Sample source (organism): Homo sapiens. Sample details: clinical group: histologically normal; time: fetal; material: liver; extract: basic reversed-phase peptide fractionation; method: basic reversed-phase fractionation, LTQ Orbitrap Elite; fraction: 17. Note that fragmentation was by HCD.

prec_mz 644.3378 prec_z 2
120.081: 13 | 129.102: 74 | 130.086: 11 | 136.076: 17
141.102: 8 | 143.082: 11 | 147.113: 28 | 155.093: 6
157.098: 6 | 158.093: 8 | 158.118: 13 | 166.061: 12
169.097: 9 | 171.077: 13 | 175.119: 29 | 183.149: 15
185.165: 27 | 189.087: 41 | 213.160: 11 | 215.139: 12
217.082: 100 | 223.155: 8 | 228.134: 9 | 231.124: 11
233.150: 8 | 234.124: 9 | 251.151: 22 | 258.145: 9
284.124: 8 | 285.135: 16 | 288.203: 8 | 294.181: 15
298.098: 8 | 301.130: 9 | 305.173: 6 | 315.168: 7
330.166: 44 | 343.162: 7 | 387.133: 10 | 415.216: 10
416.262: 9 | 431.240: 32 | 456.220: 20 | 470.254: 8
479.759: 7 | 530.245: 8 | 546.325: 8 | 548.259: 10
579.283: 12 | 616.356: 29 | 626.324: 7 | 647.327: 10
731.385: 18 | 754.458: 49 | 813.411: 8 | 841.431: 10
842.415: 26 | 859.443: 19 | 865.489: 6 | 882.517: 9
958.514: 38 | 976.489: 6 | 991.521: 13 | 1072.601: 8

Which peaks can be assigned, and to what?
imm. F 120.08
y1-H2O 129.10
y1-NH3 130.09
y1 147.11
IV-CO internal 185.17
a2 189.09
IV internal 213.16
b2 217.08
VQ internal 228.13
HF internal 285.14
y2 294.18
b3 330.17
VQN(+0.98) internal 343.16
y3 431.24
GKHF internal 470.25
y8²⁺ 479.76
y5 616.36
y6 731.39
y7-NH3 842.42
y7 859.44
y8 958.51
b9-H2O 976.49

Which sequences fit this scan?
SEIVQN(+0.98)GKHFK
Confidence in the match: firm, 99%